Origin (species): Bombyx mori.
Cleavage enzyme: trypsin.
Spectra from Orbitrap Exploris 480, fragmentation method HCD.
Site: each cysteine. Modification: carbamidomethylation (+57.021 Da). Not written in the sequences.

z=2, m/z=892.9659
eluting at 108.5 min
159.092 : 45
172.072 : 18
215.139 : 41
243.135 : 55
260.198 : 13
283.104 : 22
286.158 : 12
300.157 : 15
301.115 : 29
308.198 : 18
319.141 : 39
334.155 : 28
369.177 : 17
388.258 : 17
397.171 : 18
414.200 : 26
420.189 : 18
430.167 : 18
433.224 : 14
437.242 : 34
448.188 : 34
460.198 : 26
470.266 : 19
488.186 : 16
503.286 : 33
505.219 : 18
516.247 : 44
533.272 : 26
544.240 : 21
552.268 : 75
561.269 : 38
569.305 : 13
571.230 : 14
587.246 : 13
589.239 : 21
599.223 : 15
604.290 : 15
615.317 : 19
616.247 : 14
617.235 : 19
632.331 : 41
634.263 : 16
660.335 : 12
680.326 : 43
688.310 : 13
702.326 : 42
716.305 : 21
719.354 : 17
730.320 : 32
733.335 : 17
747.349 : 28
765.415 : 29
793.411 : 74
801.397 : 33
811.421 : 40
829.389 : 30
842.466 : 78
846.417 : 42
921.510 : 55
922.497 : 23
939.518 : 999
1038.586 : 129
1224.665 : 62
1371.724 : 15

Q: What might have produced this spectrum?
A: LEGNFWVPPIEDQLK (very strong)

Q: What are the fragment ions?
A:
159.092 W immonium
172.072 internal GN
215.139 a2+
243.135 b2+
260.198 y2+
283.104 internal EGN-H2O
286.158 internal WV
300.157 b3+
301.115 internal EGN
308.198 internal PPI
319.141 internal GNF
334.155 internal FW
388.258 y3+
397.171 b4-NH3+
414.200 b4+
433.224 internal FWV
437.242 internal PPIE
448.188 internal EGNF
470.266 y8++
503.286 y4+
505.219 internal GNFW
533.272 a5+
544.240 b5-NH3+
552.268 internal PPIED
561.269 b5+
632.331 y5+
680.326 internal PPIEDQ
719.354 a6+
730.320 b6-NH3+
747.349 b6+
829.389 b7-NH3+
842.466 y7+
846.417 b7+
921.510 y8-H2O+
922.497 y8-NH3+
939.518 y8+
1038.586 y9+
1224.665 y10+

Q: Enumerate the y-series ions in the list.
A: y2, y3, y4, y5, y7, y8, y9 and y10.

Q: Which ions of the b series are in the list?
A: b2, b3, b4, b5, b6 and b7.